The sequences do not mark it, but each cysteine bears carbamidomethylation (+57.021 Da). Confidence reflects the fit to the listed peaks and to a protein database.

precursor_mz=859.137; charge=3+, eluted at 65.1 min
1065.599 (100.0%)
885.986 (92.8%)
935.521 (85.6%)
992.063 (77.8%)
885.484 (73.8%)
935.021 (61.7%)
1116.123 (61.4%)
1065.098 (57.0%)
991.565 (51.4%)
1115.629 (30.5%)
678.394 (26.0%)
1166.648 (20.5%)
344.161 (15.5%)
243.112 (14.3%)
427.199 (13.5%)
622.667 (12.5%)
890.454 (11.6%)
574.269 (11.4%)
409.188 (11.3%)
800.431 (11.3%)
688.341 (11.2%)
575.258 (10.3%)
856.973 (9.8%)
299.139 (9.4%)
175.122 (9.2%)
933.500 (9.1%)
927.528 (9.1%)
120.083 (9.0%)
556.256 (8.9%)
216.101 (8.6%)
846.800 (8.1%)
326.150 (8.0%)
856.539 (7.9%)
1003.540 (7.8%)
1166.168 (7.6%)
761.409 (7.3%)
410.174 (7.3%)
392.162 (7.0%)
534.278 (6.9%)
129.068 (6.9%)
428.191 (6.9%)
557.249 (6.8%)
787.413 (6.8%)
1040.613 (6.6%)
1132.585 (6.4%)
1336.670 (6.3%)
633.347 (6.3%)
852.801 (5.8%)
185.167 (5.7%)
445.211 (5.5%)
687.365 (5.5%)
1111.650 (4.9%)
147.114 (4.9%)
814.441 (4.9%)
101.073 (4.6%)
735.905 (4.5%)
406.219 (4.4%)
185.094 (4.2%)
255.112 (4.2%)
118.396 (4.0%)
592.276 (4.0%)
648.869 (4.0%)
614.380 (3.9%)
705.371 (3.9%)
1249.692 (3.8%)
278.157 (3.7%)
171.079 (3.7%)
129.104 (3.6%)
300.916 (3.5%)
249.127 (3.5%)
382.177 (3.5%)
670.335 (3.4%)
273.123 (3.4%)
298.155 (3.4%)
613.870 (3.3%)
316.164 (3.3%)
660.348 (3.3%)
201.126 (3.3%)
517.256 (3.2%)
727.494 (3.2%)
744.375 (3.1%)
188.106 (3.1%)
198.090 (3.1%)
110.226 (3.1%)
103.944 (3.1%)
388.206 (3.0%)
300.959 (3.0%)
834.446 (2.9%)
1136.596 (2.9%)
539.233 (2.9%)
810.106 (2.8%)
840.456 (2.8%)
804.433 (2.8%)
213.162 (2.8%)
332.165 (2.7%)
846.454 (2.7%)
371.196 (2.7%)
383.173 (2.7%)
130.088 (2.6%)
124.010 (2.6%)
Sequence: KDTVLEQLLAQGFEIEQVQQMK - 90%
Elemental formula: C113H187N29O37S; Calculated monoisotopic mass: 2574.3363 Da; Intensity explained: 10%; Cleavages seen: 15 of 21; Source protein: Ribosomal protein L11 methyltransferase (prmA, A0AAW8RA66); Organism: Carnobacterium divergens; Order taken from the database: K1-Q7
Peak labels:
mz,ion
101.073,imm. Q
120.083,imm. F
129.104,y1-H2O
130.088,y1-NH3
147.114,y1
278.157,y2
388.206,y3-H2O
406.219,y3
517.256,y4-NH3
534.278,y4
633.347,y5
648.869,b12++
744.375,y6-NH3
761.409,y6
814.441,b7
890.454,y7
927.528,b8
1003.540,y8
1040.613,b9
1111.650,b10
1132.585,y9
1336.670,y11
Probably co-isolated: AGNTTFIVGIEDERVDEVLNLIR, charge 3, m/z 858.47; its peaks: b2 129.068, y1 175.122, b3 243.112, b4 344.161, b5 445.211, b7 705.371, y6 727.494, b8 804.433, y7 856.539

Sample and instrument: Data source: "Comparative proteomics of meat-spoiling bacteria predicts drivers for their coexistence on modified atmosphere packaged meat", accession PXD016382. Recorded for this sample: material: bacterial cells; medium: meat simulation medium; time: exponential growth phase. The peptides come from proteins digested with trypsin. Spectra from Q Exactive HF-X, fragmentation method HCD.